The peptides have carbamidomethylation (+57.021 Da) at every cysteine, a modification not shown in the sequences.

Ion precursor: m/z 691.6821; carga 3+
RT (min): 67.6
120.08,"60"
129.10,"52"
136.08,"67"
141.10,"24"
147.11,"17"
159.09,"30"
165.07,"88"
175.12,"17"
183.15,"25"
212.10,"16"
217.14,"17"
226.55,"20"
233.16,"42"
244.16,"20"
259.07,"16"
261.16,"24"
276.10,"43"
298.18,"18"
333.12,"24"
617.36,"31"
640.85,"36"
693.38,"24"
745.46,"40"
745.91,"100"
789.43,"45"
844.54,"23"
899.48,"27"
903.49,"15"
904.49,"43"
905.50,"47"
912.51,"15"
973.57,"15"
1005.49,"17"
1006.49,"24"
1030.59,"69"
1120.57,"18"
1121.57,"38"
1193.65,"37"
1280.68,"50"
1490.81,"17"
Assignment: M(ox)QGYSPLSYGEVKEIVTR
ID confidence: 0.99
PTMs: oxidation on M1
Chemical formula: C91H145N23O30S
Matched intensity: 49%
Protein: Pilus retraction protein PilT (Ferpe_0773, H9UBJ7)
Location: 38-55
Precursor neutral mass: 2072.024 Da
Order not fixed by the main ion series: M1-Q2, P6-L7, E11-V12, E14-T17
Marked peaks: 136.08 is Y immonium | 175.12 is y1 | 212.10 is b2-CH4SO | 259.07 is b2-NH3 | 276.10 is b2 | 298.18 is internal SPL | 333.12 is b3 | 617.36 is y5 | 640.85 is y11^2 | 745.46 is y6 | 745.91 is y13^2 | 789.43 is y14^2 | 899.48 is y16^2 | 973.57 is y8 | 1030.59 is y9 | 1193.65 is y10 | 1280.68 is y11 | 1490.81 is y13

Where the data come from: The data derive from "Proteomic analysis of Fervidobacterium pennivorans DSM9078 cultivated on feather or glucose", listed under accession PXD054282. The analysed material came from Fervidobacterium pennivorans DSM 9078. Experimental condition: strain: DSM 9078; genome: CP003260. The proteins were cleaved with trypsin. Analysis was carried out on Orbitrap Exploris 480.